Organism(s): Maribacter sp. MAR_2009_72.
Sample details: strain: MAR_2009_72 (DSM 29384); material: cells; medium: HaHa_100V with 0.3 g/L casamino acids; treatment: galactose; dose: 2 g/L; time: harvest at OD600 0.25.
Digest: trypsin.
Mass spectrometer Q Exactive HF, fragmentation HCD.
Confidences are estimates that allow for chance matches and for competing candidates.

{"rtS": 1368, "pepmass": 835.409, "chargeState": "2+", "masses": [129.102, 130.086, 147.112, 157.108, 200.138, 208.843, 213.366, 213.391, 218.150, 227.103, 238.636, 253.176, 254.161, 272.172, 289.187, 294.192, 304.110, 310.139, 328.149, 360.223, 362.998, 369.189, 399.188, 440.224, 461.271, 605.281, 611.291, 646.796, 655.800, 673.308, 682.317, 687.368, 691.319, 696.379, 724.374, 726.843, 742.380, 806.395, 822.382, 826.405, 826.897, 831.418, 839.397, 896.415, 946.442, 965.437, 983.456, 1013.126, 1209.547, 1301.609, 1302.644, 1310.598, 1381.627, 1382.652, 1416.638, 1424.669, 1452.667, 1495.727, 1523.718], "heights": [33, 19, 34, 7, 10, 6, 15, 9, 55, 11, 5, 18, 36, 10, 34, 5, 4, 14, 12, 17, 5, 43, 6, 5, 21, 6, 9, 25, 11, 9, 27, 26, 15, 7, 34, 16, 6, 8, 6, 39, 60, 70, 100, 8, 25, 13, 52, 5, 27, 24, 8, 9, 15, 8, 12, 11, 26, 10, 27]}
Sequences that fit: {"RPDAGNIN(+0.98)GSPETAAAK": 0.99}
Formula: C68H112N22O27 | Calculated monoisotopic mass: 1668.8067 Da | Share of listed intensity explained: 88% | Bond coverage: 13 of 16 | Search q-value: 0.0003 | Measured neutral mass: 1668.803 Da | Order not shown by the fragments: R1-P2, G5-N6, P11-E12
Fragment matches: 147.112: y1 | 218.150: y2 | 289.187: y3 | 360.223: y4 | 461.271: y5 | 687.368: y7 | 831.418: y9 | 946.442: y10 | 1301.609: y14 | 1416.638: y15 | 254.161: b2 | 369.189: b3 | 440.224: b4 | 611.291: b6 | 724.374: b7 | 839.397: b8 | 896.415: b9 | 983.456: b10 | 1209.547: b12 | 605.281: b12²⁺ | 1310.598: b13 | 655.800: b13²⁺ | 1381.627: b14 | 691.319: b14²⁺ | 1452.667: b15 | 726.843: b15²⁺ | 1523.718: b16 | 129.102: y1-H2O | 130.086: y1-NH3 | 200.138: y2-H2O | 822.382: b8-NH3 | 965.437: b10-H2O | 646.796: b13-H2O²⁺ | 682.317: b14-H2O²⁺ | 696.379: a7 | 1424.669: a15 | 826.405: precursor-H2O²⁺ | 826.897: precursor-NH3²⁺ | 227.103: internal-PE | 310.139: internal-PET-H2O | 328.149: internal-PET | 399.188: internal-PETA